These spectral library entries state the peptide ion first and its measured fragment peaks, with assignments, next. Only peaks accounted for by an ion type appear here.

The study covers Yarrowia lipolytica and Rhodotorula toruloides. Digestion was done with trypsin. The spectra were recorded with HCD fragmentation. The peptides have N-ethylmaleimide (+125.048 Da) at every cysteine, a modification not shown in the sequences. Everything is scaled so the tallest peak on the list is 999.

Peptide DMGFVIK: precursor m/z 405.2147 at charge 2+
120.080 83 imm(F)
129.101 90 y_1-H2O
130.085 87 y_1-NH3
147.112 197 y_1
177.101 75 internal GF-CO
205.096 133 internal GF
219.078 793 a_2
219.147 18 internal FV-CO
229.063 27 b_2-H2O
242.185 34 y_2-H2O
247.073 79 b_2
247.142 17 internal FV
260.196 301 y_2
304.096 49 b_3
304.164 419 internal GFV
336.137 18 internal MGF
347.700 16 y_6^2
359.264 96 y_3
417.249 52 internal GFVI
423.169 20 a_4
451.163 22 b_4
506.332 73 y_4
563.354 999 y_5
694.393 40 y_6
ID confidence: 99%

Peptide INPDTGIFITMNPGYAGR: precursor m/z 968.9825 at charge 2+
213.087 52 internal PD
228.133 96 b_2
232.140 39 y_2
303.178 48 y_3
314.134 103 internal PDT
371.154 83 internal PDTG
484.239 121 internal PDTGI
581.260 60 b_6-NH3
598.283 85 b_6
620.315 311 y_6
631.307 90 internal PDTGIF
711.365 94 b_7
734.357 202 y_7
830.440 33 a_8
846.416 115 y_16-H2O^2
855.419 589 y_16^2
858.434 67 b_8
865.397 179 y_8
966.445 547 y_9
1079.529 435 y_10
1226.598 999 y_11
1339.693 119 y_12
1396.705 236 y_13
1497.757 147 y_14
1709.840 96 y_16
ID confidence: 99%

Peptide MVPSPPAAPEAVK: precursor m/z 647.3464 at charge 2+
129.101 14 y_1-H2O
157.096 29 internal PS-CO
167.080 20 internal PS-H2O
185.091 62 internal PS
203.120 99 a_2
231.115 34 b_2
391.722 28 y_8^2
440.250 999 y_9^2
483.766 37 y_10^2
523.293 21 y_11-H2O^2
532.292 289 y_11^2
543.316 17 y_5
614.347 14 y_6
782.441 118 y_8
879.493 196 y_9
966.523 47 y_10
1063.579 158 y_11
ID confidence: 99%